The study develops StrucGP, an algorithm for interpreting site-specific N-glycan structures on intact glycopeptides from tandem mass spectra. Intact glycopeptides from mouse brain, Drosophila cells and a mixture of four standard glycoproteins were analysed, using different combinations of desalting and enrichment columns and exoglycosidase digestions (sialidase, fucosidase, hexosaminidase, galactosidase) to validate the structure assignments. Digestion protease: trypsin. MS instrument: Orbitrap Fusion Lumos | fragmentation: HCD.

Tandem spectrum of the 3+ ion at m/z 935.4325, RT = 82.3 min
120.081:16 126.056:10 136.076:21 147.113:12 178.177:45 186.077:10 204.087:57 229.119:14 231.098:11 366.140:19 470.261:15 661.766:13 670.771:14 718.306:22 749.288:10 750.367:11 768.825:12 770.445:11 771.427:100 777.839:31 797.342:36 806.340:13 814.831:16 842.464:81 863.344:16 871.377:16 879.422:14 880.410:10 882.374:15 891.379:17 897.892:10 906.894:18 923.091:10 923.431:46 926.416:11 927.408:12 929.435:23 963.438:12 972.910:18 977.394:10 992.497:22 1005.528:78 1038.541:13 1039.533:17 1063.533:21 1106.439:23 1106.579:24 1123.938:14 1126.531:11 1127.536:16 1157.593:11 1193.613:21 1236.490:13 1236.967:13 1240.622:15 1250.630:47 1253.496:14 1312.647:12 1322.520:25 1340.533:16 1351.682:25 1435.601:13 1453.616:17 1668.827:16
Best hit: VEGDTC(cam)SLN(deam)EFSITGSTYAPIGEVQ(deam)K, more likely than not
Peaks accounted for:
120.081 16 immonium F
126.056 10 none
136.076 21 immonium Y
147.113 12 y1
178.177 45 none
186.077 10 none
204.087 57 none
229.119 14 b2
231.098 11 none
366.140 19 none
470.261 15 none
661.766 13 none
670.771 14 none
718.306 22 none
749.288 10 b7
750.367 11 none
768.825 12 none
770.445 11 none
771.427 100 y7
777.839 31 none
797.342 36 none
806.340 13 none
814.831 16 none
842.464 81 y8
863.344 16 none
871.377 16 none
879.422 14 none
880.410 10 none
882.374 15 none
891.379 17 none
897.892 10 none
906.894 18 none
923.091 10 none
923.431 46 none
926.416 11 none
927.408 12 none
929.435 23 precursor-18^3
963.438 12 none
972.910 18 none
977.394 10 b9
992.497 22 none
1005.528 78 y9
1038.541 13 none
1039.533 17 none
1063.533 21 none
1106.439 23 b10
1106.579 24 y10
1123.938 14 none
1126.531 11 none
1127.536 16 none
1157.593 11 none
1193.613 21 y11
1236.490 13 b11-17
1236.967 13 none
1240.622 15 none
1250.630 47 y12
1253.496 14 b11
1312.647 12 none
1322.520 25 b12-18
1340.533 16 b12
1351.682 25 y13
1435.601 13 b13-18
1453.616 17 b13
1668.827 16 none